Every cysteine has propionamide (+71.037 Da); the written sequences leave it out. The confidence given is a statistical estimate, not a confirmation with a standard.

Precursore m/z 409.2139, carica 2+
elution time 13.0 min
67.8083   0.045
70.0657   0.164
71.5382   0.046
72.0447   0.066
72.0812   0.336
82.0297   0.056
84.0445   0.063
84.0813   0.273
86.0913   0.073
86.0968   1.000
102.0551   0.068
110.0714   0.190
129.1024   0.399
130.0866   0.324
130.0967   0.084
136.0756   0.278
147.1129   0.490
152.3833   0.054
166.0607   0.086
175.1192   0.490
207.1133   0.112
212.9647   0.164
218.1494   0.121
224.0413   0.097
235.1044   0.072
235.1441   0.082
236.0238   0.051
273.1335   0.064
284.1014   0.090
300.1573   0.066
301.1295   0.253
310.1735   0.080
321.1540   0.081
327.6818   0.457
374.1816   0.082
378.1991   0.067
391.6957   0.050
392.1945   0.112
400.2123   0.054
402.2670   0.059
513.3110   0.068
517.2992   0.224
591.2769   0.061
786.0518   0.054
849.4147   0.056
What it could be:
* YHDALAK 95%
Mods: none | Error: +0.3 ppm | Share of listed intensity explained: 59% | Protein: IQ motif containing GTPase activating protein 2 (IQGAP2, A0AAA9TLU6) | Location: 583-589 | Residues the ladder does not order: A4-L5
Ions assigned:
m/z 147.1129: y1 +K
m/z 218.1494: y2 +A
m/z 402.2670: y4 +AL
m/z 517.2992: y5 +D
m/z 327.6818: y6^2+ +H
m/z 301.1295: b2 +YH
m/z 129.1024: y1-H2O
m/z 130.0866: y1-NH3
m/z 273.1335: a2
m/z 400.2123: precursor-H2O^2+
m/z 300.1573: internal-DAL
m/z 84.0813: immonium K-NH3
m/z 86.0968: immonium L/I
m/z 110.0714: immonium H
m/z 136.0756: immonium Y

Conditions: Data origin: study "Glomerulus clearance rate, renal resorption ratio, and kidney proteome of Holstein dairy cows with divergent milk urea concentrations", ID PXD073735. The origin of the sample is Bos taurus. The sample: strain: German Holstein; material: kidney cortex and medulla; medium: total mixed ration, 15% crude protein. The proteins underwent trypsin digestion. Instrument used: Q Exactive HF.